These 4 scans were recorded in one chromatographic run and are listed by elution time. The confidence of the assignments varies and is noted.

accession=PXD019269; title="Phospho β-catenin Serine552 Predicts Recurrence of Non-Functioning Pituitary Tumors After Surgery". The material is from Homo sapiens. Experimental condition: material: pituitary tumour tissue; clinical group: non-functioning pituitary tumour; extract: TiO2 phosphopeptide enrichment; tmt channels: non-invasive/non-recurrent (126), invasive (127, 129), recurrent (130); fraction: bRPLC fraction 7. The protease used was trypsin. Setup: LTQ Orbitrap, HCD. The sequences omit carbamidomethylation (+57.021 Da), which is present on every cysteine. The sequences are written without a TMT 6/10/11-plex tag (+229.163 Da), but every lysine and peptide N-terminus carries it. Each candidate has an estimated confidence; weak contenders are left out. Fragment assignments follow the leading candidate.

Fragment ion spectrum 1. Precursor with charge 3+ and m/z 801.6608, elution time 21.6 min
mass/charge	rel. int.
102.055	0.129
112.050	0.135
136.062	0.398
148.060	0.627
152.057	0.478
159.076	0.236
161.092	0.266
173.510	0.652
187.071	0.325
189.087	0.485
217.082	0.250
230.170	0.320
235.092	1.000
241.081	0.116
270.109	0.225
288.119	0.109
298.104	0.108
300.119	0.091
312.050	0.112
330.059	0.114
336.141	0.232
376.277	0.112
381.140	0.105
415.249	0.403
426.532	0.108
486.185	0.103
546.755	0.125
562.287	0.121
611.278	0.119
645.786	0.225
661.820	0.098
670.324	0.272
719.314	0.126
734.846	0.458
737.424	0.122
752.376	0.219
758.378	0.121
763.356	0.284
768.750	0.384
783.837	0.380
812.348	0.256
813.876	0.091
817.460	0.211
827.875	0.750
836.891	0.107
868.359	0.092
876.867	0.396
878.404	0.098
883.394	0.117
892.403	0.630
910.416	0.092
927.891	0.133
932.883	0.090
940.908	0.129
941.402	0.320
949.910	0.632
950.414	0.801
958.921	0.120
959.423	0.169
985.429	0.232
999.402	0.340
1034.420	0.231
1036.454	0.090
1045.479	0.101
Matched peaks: y1 at 148.060 | y2 at 235.092 | y3 at 336.141 | b2 at 415.249 | b7++ at 546.755 | b8++ at 611.278 | b10++ at 719.314 | b11++ at 783.837 | b12++ at 812.348 | b13++ at 876.867 | b16++ at 1034.420 | y2-H2O at 217.082 | b5-H3PO4 at 737.424 | b8-H3PO4++ at 562.287 | b9-H2O++ at 645.786 | b10-H3PO4++ at 670.324 | b11-H3PO4++ at 734.846 | b12-H3PO4++ at 763.356 | b13-H3PO4++ at 827.875 | b13-NH3++ at 868.359 | b14-H3PO4++ at 892.403 | b14-NH3++ at 932.883 | b15-H3PO4++ at 949.910 | b16-H3PO4++ at 985.429 | int. EG-CO at 159.076 | int. TS-CO at 161.092 | int. EG at 187.071 | int. TS at 189.087 | int. DAT-H2O at 270.109 | int. DAT at 288.119 | immonium E at 102.055 | tag ion at 230.170 | b15-H3PO4++ isotope at 950.414
Candidate: GQPRS[+79.9663]QEESEEGEEDATSE
Certainty: very strong, 99%
Close rivals: none found

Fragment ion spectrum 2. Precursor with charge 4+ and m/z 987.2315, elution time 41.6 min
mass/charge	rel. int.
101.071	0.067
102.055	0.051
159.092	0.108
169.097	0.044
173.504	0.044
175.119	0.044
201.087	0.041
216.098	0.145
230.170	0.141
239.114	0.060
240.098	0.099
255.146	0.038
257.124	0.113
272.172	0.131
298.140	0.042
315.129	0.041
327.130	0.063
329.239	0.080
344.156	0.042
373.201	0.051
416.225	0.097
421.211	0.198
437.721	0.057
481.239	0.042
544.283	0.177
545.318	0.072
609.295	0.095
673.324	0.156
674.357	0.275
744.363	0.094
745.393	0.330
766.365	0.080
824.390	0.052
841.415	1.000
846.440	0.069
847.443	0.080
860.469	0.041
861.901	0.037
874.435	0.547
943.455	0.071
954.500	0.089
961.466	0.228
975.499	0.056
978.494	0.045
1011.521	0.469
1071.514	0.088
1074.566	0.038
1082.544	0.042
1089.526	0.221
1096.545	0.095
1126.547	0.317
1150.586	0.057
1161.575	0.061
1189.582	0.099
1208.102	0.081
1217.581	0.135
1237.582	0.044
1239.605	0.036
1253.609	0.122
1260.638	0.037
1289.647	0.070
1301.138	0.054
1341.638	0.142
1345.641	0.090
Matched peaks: y1 at 175.119 | y2 at 272.172 | y4 at 416.225 | y5 at 544.283 | y6 at 673.324 | y7 at 744.363 | y8 at 841.415 | y8++ at 421.211 | y9 at 954.500 | y10 at 1011.521 | y11 at 1126.547 | y13 at 1341.638 | y20++ at 1150.586 | y21++ at 1208.102 | y22++ at 1301.138 | b1 at 329.239 | b3 at 545.318 | b4 at 674.357 | b5 at 745.393 | b6 at 874.435 | b7 at 961.466 | b8 at 1089.526 | b9 at 1217.581 | b10 at 1345.641 | b15++ at 1096.545 | b17++ at 1189.582 | b18++ at 1253.609 | y2-NH3 at 255.146 | y8-NH3 at 824.390 | y12-NH3 at 1237.582 | b7-H2O at 943.455 | b8-H2O at 1071.514 | a6 at 846.440 | int. PA at 169.097 | int. EA at 201.087 | int. SQ at 216.098 | int. QQ at 257.124 | int. PAE at 298.140 | int. GEQ at 315.129 | int. SQQ at 344.156 | immonium Q at 101.071 | immonium E at 102.055 | immonium W at 159.092 | tag ion at 230.170
Candidate: VSEEAESQQQWDTSKGEQVSQN[+0.9840]GLPAEQGSPR
Certainty: very strong, 99%
Close rivals: none found

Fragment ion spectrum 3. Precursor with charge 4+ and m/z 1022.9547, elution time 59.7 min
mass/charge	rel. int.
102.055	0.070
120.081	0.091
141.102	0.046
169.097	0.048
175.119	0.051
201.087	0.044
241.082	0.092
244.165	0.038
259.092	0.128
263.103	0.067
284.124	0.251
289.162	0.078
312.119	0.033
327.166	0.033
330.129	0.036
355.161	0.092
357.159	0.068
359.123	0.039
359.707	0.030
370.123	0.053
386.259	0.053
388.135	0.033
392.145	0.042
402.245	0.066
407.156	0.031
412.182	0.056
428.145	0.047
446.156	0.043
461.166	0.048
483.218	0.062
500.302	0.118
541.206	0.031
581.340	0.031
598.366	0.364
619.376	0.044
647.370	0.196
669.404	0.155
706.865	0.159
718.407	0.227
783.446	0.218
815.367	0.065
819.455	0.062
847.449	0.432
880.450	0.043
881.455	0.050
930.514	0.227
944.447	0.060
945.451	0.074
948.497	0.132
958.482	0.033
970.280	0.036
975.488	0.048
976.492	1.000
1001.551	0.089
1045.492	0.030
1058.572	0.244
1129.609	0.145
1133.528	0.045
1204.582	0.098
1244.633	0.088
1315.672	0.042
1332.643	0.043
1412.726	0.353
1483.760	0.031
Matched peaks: y1 at 175.119 | y2 at 289.162 | y3 at 402.245 | y5 at 598.366 | y6 at 669.404 | y7 at 783.446 | y8 at 930.514 | y9 at 1001.551 | y10 at 1058.572 | y11 at 1129.609 | y12 at 1244.633 | y13 at 1315.672 | y14 at 1412.726 | y14++ at 706.865 | y15 at 1483.760 | b2 at 386.259 | b3 at 500.302 | b4 at 647.370 | b5 at 718.407 | b6 at 847.449 | b7 at 976.492 | y5-NH3 at 581.340 | b7-H2O at 958.482 | a4 at 619.376 | a6 at 819.455 | a7 at 948.497 | int. AP-CO at 141.102 | int. AP at 169.097 | int. AE at 201.087 | int. EE-H2O at 241.082 | int. EE at 259.092 | int. PAD at 284.124 | int. AEE-H2O at 312.119 | int. AEE at 330.129 | int. APAD at 355.161 | int. EEE-H2O at 370.123 | int. EEE at 388.135 | int. PADAG at 412.182 | int. PADAGA at 483.218 | immonium E at 102.055 | immonium F at 120.081
Candidate: GVNFAEEPM[+15.9949]QSDS[+79.9663]EDGEEEEAAPADAGAFNAPVINR
Certainty: weak, 40%
Close rivals: GVNFAEEPM[+15.9949]QS[+79.9663]DSEDGEEEEAAPADAGAFNAPVINR (weak, 40%); GVNFAEEP[+15.9949]MQS[+79.9663]DSEDGEEEEAAPADAGAFNAPVINR (very weak, 10%)
The site of the modification is ambiguous.

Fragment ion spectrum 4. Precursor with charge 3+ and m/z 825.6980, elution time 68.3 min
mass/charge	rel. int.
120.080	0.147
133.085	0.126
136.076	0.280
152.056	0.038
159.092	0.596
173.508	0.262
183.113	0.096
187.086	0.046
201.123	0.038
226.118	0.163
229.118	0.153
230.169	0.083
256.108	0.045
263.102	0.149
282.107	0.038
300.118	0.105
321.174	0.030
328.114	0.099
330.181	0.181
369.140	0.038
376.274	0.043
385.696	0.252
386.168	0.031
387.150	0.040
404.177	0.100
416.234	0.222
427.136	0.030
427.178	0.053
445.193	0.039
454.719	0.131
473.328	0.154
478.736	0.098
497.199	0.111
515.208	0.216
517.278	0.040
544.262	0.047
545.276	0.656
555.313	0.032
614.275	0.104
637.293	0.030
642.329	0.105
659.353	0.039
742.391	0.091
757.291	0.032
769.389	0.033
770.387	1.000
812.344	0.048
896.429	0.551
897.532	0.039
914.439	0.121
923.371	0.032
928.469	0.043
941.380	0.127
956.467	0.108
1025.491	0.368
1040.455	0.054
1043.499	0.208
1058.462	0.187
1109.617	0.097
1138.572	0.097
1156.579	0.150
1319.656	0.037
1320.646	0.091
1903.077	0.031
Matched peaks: b2 at 416.234 | b3 at 545.276 | b4 at 642.329 | b5 at 770.387 | b6 at 956.467 | b7 at 1043.499 | b8 at 1156.579 | b9 at 1319.656 | y2-H2O at 229.118 | y4-H3PO4 at 445.193 | y5-H3PO4 at 544.262 | y10-H3PO4 at 1058.462 | b7-H2O at 1025.491 | b8-H2O at 1138.572 | a3 at 517.278 | a5 at 742.391 | a6 at 928.469 | int. SL-H2O at 183.113 | int. SL at 201.123 | int. PQ at 226.118 | int. PSD-H2O at 282.107 | int. PSD at 300.118 | int. PSDS at 387.150 | int. PSDSQ at 515.208 | int. PSDSQV at 614.275 | immonium Y at 136.076 | immonium W at 159.092 | tag ion at 230.169
Candidate: ADEPQWSLYPSDSQVS[+79.9663]EEV
Certainty: weak, 60%
Close rivals: ADEPQWSLYPS[+79.9663]DSQVSEEV (very weak, 20%); ADEPQWSLYPSDS[+79.9663]QVSEEV (very weak, 20%)
The site of the modification is ambiguous.